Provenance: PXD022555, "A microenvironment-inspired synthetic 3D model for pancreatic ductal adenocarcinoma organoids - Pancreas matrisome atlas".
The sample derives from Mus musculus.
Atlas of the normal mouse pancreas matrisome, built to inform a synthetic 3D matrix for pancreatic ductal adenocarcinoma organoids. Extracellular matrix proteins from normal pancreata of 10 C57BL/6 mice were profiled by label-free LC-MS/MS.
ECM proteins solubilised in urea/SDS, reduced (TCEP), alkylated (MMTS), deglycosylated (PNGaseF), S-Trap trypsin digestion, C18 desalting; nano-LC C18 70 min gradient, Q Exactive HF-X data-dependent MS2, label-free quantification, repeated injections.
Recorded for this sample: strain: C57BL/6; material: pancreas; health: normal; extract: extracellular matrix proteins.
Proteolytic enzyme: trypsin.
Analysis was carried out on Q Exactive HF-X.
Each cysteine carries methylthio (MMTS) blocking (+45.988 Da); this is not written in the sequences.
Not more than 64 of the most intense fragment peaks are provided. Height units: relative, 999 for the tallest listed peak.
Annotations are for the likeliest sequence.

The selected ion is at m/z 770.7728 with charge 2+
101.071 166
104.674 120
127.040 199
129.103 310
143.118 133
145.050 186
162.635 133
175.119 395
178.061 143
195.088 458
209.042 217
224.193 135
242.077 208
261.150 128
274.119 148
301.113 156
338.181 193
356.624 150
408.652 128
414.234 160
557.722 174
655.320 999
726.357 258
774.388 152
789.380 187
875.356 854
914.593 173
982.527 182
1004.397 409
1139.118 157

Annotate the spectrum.
175.119 [y1 +R], 338.181 [y2 +Y], 655.320 [y5 +PGY], 726.357 [y6 +A], 875.356 [y7 +C], 1004.397 [y8 +E], 557.722 [y9-H2O++], 242.077 [b3-H2O], 101.071 [imm Q]

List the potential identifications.
GDSCQECAPGYYR - high, 99%

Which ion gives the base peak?
The ion at m/z 655.320 is y5, corresponding to the last 5 residues (PGYYR), charge 1+.

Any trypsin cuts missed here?
The peptide contains none.